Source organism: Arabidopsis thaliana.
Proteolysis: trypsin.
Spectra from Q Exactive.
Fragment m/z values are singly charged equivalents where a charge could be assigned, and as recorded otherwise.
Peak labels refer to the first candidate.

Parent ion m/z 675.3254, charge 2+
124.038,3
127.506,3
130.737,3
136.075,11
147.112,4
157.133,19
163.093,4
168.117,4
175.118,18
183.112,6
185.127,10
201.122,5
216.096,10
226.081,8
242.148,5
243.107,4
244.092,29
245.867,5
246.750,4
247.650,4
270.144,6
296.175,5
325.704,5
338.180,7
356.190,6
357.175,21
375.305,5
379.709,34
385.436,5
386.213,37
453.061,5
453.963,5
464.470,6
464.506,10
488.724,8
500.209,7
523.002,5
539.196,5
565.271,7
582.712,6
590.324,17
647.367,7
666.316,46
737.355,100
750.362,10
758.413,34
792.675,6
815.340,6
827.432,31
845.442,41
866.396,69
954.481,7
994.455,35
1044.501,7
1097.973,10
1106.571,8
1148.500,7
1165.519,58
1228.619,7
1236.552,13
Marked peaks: 737.355: y6; 866.396: y7; 1165.519: y10; 666.316: y5; 994.455: y8; 157.133: a2; 175.118: y1; 1236.552: y11; 216.096: int(TN); 185.127: b2; 488.724: y8-H2O++; 1148.500: y10-NH3; 565.271: y4; 338.180: b4-H2O; 356.190: b4; 242.148: b3; 243.107: int(NQ)
Possible peptides:
1) IAGNQEATNFER [very high]
Molecular formula: C56H88N18O21
Mass error: -0.7 ppm
Backbone bonds with an ion: 9 of 11
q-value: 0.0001
Observed mass: 1348.636 Da
Residues the ladder does not order: N9-E11